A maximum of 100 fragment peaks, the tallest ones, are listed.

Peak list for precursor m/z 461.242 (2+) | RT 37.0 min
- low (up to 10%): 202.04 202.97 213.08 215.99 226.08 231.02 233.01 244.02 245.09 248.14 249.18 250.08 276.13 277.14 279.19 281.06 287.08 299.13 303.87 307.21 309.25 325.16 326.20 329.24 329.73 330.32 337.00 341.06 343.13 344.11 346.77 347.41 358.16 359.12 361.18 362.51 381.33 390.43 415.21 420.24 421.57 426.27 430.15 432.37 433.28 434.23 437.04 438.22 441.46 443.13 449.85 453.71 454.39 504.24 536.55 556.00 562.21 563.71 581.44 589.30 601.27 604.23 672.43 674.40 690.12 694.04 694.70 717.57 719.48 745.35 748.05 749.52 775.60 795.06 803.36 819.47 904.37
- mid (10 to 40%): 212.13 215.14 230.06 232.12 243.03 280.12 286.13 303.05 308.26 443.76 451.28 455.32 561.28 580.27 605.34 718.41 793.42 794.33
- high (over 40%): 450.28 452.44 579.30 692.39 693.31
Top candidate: QTLEFAGR
Probability: 99%
Runners-up: none found
Modified residues: none | Formula: C40H64N12O13 | Cleavages seen: 6 of 7 | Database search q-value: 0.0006 | Neutral mass: 920.469 Da | Stretches of unproven order: G7-R8
Peak assignments: 202.04 [a2] | 212.13 [b2-H2O] | 215.14 [y2-NH3] | 230.06 [b2] | 232.12 [y2] | 286.13 [y3-NH3] | 303.05 [y3] | 325.16 [b3-H2O] | 326.20 [b3-NH3] | 343.13 [b3] | 450.28 [y4] | 451.28 [y4+i] | 452.44 [prec-H2O^2] | 561.28 [y5-H2O] | 579.30 [y5] | 580.27 [y5+i] | 601.27 [b5-H2O] | 672.43 [b6-H2O] | 674.40 [y6-H2O] | 692.39 [y6] | 693.31 [y6+i] | 793.42 [y7] | 794.33 [y7+i]

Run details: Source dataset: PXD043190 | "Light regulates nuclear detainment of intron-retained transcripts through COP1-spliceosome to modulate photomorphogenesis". Sample species: Arabidopsis thaliana. Cleaved with trypsin. Note that the data were acquired on Orbitrap Fusion with HCD fragmentation. The fragment scans are low resolution (about ±0.5 m/z).